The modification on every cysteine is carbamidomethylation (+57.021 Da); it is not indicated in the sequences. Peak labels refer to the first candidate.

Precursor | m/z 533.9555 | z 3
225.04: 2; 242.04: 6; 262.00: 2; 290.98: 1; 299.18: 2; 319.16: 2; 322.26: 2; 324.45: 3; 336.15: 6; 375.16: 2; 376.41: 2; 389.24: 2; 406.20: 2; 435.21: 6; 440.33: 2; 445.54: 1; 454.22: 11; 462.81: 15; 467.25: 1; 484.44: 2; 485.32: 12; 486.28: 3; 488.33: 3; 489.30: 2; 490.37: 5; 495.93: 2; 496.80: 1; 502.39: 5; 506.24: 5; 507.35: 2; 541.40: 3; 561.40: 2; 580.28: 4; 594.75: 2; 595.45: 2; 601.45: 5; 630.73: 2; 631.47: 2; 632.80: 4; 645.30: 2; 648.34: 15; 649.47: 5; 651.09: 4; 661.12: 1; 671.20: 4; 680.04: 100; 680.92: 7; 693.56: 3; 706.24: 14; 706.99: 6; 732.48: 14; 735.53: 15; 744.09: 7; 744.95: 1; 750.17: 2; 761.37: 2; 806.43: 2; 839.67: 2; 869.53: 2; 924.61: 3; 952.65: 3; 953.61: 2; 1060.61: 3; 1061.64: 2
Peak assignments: y(11)^2 680.04 | y(4) 648.34 | y(3) 485.32 | y(12)^2 744.09 | b(2) 242.04 | y(4) iso1 649.47 | y(8) 1060.61 | y(3) iso1 486.28 | b(9) 952.65 | b(3) 299.18 | y(9)^2 594.75 | y(5) 761.37 | y(8) iso1 1061.64 | b(9) iso1 953.61
Assignment: LQGLKPN[Deamidated]SLYYFR
Posterior probability: 95%
Theoretical neutral mass: 1598.8457 Da; Mass error: -0.6 ppm; Intensity explained: 46%; Precursor neutral mass: 1598.845 Da

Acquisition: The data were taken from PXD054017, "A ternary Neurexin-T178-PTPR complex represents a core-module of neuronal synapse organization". Organisms in this study: Mus musculus and Rattus norvegicus. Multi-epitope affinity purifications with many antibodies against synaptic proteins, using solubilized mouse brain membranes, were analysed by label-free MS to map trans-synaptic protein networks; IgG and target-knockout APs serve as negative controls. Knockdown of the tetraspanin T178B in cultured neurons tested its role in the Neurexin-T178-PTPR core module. Sample details: material: brain membrane fraction; treatment: affinity purification with anti-NRX1-3; method: Orbitrap Elite, CID top10. The protease here was trypsin. MS2 fragmentation method: CID. Fragments were measured at unit resolution, so match them within 0.5 m/z.